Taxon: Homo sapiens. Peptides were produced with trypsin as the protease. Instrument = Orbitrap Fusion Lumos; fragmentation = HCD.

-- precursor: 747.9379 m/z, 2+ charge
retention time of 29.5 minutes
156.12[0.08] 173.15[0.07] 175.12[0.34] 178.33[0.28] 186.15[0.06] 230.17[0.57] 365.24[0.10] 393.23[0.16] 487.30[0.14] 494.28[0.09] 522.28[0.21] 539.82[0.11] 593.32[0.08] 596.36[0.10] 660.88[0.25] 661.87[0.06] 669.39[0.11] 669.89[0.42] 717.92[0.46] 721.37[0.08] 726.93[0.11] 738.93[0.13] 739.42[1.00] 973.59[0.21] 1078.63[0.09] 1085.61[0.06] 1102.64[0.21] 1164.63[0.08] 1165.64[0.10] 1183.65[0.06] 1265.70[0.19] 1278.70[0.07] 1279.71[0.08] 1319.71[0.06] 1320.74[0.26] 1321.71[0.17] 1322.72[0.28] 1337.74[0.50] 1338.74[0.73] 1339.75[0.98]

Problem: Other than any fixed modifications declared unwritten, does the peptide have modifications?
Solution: Yes, it carries a TMT 6/10/11-plex tag on the N-terminus and a TMT 6/10/11-plex tag on K5.

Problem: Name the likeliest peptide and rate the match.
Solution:
1. (tmt)-YEAQK(tmt)LER (confidence 0.99)

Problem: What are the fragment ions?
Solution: 175.12 is y1; 230.17 is intact tag; 365.24 is a1; 393.23 is b1; 487.30 is y6++; 494.28 is a2; 522.28 is b2; 539.82 is b5++; 593.32 is b3; 596.36 is b6++; 660.88 is b7++; 721.37 is b4; 738.93 is precursor-H2O++; 739.42 is precursor-NH3++; 973.59 is y6; 1078.63 is b5; 1085.61 is y7-NH3; 1102.64 is y7

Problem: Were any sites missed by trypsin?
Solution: 1, C-terminal to K5.